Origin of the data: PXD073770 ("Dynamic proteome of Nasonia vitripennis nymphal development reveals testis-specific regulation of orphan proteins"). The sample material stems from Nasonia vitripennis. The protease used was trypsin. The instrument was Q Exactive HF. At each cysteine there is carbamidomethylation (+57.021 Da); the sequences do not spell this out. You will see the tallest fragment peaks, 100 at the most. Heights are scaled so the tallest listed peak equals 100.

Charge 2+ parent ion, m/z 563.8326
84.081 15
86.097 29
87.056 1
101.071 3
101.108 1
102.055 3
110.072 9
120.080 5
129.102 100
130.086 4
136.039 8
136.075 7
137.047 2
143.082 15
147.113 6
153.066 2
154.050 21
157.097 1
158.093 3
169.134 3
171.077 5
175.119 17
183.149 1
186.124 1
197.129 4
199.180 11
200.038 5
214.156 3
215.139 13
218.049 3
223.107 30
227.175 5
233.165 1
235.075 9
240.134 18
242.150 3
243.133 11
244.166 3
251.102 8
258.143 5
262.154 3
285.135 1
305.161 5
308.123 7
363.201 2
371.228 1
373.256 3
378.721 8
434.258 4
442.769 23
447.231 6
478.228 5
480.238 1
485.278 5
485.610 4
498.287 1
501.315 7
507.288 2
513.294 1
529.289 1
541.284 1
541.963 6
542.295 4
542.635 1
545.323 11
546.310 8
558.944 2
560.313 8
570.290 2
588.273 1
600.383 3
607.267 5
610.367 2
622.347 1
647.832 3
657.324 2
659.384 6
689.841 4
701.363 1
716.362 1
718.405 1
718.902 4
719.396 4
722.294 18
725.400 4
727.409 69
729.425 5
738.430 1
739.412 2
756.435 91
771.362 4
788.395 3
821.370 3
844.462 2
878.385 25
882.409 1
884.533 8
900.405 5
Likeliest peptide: IEKPVLSGQR
Confidence in the match: high
Mods: none | Precursor error: +0.0 ppm | Bond coverage: 7 of 9 | From protein: W2 domain-containing protein (100115368, A0A7M7LUF7) | Taxon: Nasonia vitripennis | Precursor neutral mass: 1125.651 Da
Ion assignments: 175.119 = y1 | 447.231 = y4 | 560.313 = y5 | 659.384 = y6 | 756.435 = y7 | 378.721 = y7++ | 884.533 = y8 | 442.769 = y8++ | 507.288 = y9++ | 243.133 = b2 | 371.228 = b3 | 158.093 = y1-NH3 | 738.430 = y7-H2O | 739.412 = y7-NH3 | 434.258 = y8-NH3++ | 498.287 = y9-H2O++ | 215.139 = a2 | 240.134 = int(LSG-H2O) | 258.143 = int(LSG) | 84.081 = imm. K-NH3 | 86.097 = imm. L/I | 101.071 = imm. Q | 101.108 = imm. K | 102.055 = imm. E